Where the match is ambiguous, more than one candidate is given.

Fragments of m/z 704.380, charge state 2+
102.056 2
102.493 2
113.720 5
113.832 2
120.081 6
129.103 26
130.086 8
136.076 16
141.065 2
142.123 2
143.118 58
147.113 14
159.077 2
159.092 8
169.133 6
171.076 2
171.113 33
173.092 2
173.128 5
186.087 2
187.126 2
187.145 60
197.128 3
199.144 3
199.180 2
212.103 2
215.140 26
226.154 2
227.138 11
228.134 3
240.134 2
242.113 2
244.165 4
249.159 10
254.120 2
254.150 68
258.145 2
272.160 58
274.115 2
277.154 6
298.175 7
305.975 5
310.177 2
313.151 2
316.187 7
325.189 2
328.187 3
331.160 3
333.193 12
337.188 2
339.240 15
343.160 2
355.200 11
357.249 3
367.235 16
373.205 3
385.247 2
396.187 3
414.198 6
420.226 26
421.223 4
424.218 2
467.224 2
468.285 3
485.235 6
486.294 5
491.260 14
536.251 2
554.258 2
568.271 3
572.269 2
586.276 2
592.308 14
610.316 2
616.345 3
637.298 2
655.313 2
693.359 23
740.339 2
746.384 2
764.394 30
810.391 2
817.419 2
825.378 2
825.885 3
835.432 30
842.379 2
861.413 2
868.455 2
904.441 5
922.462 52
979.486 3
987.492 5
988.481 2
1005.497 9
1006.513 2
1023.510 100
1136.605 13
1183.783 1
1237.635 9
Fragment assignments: {"y10": 1023.510, "b3-18": 254.150, "internal-IT-28": 187.145, "a2": 143.118, "b3": 272.160, "y9": 922.462, "b2": 171.113, "y7": 764.394, "y8": 835.432, "y1-18": 129.103, "internal-IT": 215.140, "y3": 420.226, "y6": 693.359, "b4-18": 367.235, "y1": 147.113, "y4": 491.260, "y5": 592.308, "y11": 1136.605, "y2": 333.193, "y12": 1237.635, "y10-18": 1005.497, "y1-17": 130.086, "imm. W": 159.092, "internal-TIT": 316.187, "internal-TIT-18": 298.175, "y9-18": 904.441, "b5": 486.294, "a3": 244.165, "internal-TSAA": 331.160, "internal-IT-18": 197.128, "a4": 357.249, "b5-18": 468.285, "y12-18^2": 610.316, "y7-18": 746.384, "y8-18": 817.419, "b4": 385.247, "internal-SA": 159.077, "internal-SA-18": 141.065, "internal-AT": 173.092}
Proposed peptide: GITITSAATTASWK [secure]
PTMs: none
Elemental formula: C62H102N16O21
Calculated mass: 1406.7405 Da
Share of listed intensity explained: 78%
Bond coverage: 12 of 13
Protein: Elongation factor G (fusA, Q18CF4)
Residues the ladder does not order: G1-I2

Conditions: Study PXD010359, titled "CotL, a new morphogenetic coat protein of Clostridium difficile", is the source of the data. In terms of species, the sample is from Clostridioides difficile 630. Experimental condition: strain: 630; material: spores; extract: total spore proteins, urea 8 M. The peptides come from proteins digested with trypsin. The instrument in this experiment was Q Exactive HF; ions were fragmented by HCD.